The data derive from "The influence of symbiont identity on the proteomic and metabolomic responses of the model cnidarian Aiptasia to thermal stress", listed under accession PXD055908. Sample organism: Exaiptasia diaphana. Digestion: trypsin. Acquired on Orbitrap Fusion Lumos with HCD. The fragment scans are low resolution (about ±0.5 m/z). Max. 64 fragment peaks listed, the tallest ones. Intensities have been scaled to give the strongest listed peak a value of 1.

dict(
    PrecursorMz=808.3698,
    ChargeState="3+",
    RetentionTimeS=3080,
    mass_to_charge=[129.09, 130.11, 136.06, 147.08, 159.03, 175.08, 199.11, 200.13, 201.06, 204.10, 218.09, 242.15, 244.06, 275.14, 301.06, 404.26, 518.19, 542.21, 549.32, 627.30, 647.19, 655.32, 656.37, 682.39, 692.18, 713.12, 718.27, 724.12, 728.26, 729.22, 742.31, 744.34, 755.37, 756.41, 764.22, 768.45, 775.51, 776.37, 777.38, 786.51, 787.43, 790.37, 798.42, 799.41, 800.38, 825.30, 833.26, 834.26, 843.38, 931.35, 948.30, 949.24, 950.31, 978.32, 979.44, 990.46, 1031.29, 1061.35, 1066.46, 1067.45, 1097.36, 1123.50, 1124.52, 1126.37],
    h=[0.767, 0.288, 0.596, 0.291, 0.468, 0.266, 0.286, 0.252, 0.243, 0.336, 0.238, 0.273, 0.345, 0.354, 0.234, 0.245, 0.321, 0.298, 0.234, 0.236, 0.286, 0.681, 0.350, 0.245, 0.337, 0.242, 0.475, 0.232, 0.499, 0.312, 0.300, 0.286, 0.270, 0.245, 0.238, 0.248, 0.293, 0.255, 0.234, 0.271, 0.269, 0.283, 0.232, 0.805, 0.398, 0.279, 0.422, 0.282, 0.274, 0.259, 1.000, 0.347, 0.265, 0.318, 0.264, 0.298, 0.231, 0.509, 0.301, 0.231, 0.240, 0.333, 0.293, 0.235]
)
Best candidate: KLDGQISTM(+15.99)QDELDDAENE(+57.02)AK
Match confidence: moderate, 75%
Other candidates: something unlisted [very low, 25%]
Explained peaks: 129.09 y1-H2O; 147.08 y1; 218.09 y2; 242.15 b2; 404.26 y3; 518.19 y4; 542.21 b5; 627.30 a6; 647.19 y5; 655.32 b6; 656.37 b6 isotope; 718.27 y6; 742.31 b7; 825.30 b8-H2O; 833.26 y7; 834.26 y7 isotope; 843.38 b8; 948.30 y8; 949.24 y8 isotope; 990.46 b9; 1061.35 y9